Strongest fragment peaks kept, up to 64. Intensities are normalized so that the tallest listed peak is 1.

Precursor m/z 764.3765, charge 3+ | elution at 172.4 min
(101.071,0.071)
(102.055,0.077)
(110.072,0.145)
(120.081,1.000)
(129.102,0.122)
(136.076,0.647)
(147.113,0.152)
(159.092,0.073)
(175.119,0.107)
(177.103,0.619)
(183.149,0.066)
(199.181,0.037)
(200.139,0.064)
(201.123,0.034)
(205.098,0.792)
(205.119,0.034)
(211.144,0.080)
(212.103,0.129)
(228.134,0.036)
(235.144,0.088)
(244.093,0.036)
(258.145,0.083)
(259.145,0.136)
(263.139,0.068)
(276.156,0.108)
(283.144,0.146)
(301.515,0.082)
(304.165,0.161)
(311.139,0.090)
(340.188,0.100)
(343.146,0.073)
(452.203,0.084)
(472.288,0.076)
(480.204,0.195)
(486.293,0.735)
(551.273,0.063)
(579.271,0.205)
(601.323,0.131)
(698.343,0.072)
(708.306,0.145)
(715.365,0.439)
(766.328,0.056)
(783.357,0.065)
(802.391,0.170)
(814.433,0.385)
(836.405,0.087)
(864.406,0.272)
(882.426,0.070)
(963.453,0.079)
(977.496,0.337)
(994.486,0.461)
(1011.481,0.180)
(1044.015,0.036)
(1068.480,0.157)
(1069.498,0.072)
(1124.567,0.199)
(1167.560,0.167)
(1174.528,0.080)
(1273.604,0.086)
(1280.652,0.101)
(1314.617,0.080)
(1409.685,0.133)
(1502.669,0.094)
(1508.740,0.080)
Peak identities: 147.113 (y1 +K); 276.156 (y2 +E); 486.293 (y4 +PL); 601.323 (y5 +D); 715.365 (y6 +N); 814.433 (y7 +V); 977.496 (y8 +Y); 1124.567 (y9 +F); 1280.652 (y11 +GV); 1409.685 (y12 +E); 1508.740 (y13 +V); 994.486 (y17^2); 1044.015 (y18^2 +V); 205.098 (b2 +GF); 304.165 (b3 +V); 783.357 (b7); 882.426 (b8 +V); 1011.481 (b9 +E); 1068.480 (b10 +G); 1167.560 (b11 +V); 1314.617 (b12 +F); 129.102 (y1-H2O); 258.145 (y2-H2O); 698.343 (y6-NH3); 766.328 (b7-NH3); 864.406 (b8-H2O); 177.103 (a2); 183.149 (internal PL-CO); 211.144 (internal PL); 212.103 (internal PN); 235.144 (internal YV-CO); 263.139 (internal YV); 283.144 (internal FY-CO); 311.139 (internal FY); 340.188 (internal PLE); 343.146 (internal PNM); 480.204 (internal PNMH); 579.271 (internal PNMHV); 102.055 (immonium E); 110.072 (immonium H); 120.081 (immonium F); 136.076 (immonium Y)
Peptide: GFVPNMHVEGVFYVNDPLEK (secure)
Chemical formula: C106H155N25O30S; Matched intensity: 84%; Bond coverage: 14 of 19; Protein match: RNA-splicing ligase RtcB homolog (RTCB, F1NYI3); Residues: 25-44; Neutral mass: 2290.108 Da

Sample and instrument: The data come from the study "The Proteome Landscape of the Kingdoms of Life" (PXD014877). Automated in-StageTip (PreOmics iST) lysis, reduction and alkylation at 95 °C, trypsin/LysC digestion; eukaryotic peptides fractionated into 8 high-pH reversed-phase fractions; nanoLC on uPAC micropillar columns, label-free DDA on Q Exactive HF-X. Sample conditions: organism: Gallus gallus; fraction: high-pH fraction 7. The peptides come from proteins digested with trypsin. Fragmentation method: HCD.